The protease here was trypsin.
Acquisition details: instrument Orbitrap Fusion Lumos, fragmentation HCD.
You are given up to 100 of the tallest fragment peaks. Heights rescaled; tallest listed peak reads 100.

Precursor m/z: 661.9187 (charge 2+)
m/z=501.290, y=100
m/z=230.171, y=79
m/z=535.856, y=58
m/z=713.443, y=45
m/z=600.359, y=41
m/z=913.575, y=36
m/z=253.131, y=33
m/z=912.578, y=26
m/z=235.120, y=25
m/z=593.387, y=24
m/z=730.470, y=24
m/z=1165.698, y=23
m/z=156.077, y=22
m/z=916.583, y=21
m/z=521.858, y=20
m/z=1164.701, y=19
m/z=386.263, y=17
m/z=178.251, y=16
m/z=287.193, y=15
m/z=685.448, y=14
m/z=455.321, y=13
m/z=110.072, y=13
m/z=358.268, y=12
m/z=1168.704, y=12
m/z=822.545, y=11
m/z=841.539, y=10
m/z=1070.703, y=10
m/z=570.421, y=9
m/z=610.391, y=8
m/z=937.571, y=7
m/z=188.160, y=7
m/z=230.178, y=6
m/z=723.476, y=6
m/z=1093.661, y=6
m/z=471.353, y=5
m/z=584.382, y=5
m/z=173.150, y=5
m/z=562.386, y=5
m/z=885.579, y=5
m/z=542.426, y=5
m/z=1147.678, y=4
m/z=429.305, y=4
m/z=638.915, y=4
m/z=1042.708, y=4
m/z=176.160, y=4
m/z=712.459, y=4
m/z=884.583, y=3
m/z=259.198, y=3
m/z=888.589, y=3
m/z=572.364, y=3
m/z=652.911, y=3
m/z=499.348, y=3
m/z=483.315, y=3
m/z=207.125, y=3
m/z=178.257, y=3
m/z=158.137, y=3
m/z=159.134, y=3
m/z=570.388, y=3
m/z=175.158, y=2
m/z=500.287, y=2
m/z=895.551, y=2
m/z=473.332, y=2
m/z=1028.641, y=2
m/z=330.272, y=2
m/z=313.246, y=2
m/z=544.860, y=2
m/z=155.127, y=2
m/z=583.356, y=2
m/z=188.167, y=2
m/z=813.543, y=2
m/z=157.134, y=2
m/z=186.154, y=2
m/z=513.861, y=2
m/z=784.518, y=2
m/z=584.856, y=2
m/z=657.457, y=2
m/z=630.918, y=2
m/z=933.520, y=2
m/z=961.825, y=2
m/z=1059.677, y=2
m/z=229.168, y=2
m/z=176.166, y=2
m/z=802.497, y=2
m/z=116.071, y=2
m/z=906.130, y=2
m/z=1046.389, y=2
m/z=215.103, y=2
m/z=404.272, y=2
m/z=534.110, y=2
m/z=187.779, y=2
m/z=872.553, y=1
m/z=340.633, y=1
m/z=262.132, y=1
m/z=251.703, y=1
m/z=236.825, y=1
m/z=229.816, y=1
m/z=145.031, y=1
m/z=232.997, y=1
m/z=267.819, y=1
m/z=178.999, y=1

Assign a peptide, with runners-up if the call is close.
* [TMT6plex]-GVDVLK[TMT6plex]PH, near certain

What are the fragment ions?
y1 = 156.08, y2 = 253.13, y3 = 610.39, y4 = 723.48, y5 = 822.55, y6 = 937.57, b1 = 287.19, b2 = 386.26, b3 = 501.29, b4 = 600.36, b5 = 713.44, b6 = 1070.70, b6(2+) = 535.86, b7(2+) = 584.38, y2-18 = 235.12, a1 = 259.20, a2 = 358.27, a4 = 572.36, a5 = 685.45, a6 = 1042.71, p-18(2+) = 652.91, internal VD = 215.10, internal K[TMT6plex]P = 455.32, internal LK[TMT6plex] = 471.35, internal VLK[TMT6plex] = 570.42, immonium H = 110.07, whole tag = 230.17

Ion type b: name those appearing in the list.
b1, b2, b3, b4, b5, b6 and b7.

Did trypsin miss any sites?
None.

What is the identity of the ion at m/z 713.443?
m/z 713.443 is due to b5, that is, the first 5 residues (GVDVL), charge 1+.

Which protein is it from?
Cobalamin B12-binding domain protein (Dhaf_4611, B8FXL1), residues 71 to 78.